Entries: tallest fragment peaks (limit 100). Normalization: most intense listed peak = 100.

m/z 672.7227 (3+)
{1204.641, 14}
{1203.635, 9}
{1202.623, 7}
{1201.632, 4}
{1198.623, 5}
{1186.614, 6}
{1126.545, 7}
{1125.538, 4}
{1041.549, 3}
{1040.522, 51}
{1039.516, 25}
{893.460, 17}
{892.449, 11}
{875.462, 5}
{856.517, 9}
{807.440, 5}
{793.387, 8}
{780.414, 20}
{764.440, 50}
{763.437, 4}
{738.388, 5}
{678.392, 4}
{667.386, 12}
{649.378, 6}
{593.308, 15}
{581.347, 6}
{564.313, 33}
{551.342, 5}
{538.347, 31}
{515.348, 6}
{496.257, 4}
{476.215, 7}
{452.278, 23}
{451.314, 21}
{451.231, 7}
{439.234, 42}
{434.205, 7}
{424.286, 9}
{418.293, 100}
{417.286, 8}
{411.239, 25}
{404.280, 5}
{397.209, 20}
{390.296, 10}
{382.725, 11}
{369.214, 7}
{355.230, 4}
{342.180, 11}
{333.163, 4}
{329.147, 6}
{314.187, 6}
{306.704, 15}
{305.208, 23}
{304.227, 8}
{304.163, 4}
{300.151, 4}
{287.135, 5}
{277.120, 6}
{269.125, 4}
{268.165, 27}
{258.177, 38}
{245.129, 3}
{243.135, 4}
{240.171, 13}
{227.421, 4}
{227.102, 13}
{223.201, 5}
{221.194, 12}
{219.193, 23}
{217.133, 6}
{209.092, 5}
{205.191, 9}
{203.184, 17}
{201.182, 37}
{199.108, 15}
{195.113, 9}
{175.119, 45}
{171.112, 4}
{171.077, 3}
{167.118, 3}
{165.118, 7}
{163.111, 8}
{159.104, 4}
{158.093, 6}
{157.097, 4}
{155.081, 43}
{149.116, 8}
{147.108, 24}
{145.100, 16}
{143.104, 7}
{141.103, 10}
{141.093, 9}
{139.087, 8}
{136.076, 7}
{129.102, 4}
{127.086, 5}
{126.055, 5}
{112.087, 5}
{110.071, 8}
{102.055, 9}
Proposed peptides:
1. [iTRAQ8plex]-LPPPFPGLEPESK[iTRAQ8plex] | 99%
Precursor error: -4.5 ppm; Intensity explained: 30%; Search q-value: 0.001; Observed mass: 2015.146 Da; Residues whose order the peaks leave open: P3-F5, P6-E9
Peak labels: 102.055 = imm. E, 268.165 = internal-PGL, 300.151 = internal-GLE, 305.208 = whole tag, 342.180 = internal-PPF, 382.725 = y4^2, 390.296 = a1, 418.293 = b1, 439.234 = internal-PPPF, 451.314 = y1, 515.348 = b2, 538.347 = y2, 593.308 = internal-PPPFPG, 649.378 = y3-18, 667.386 = y3, 764.440 = y4, 856.517 = b5

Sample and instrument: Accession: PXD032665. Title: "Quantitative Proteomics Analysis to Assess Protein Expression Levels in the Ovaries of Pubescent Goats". The sample was obtained from Capra hircus. Sample conditions: strain: Anhui white goat; material: ovary; itraq mix: prepubertal and pubertal ovaries. For digestion, trypsin was used. Recorded on Q Exactive HF.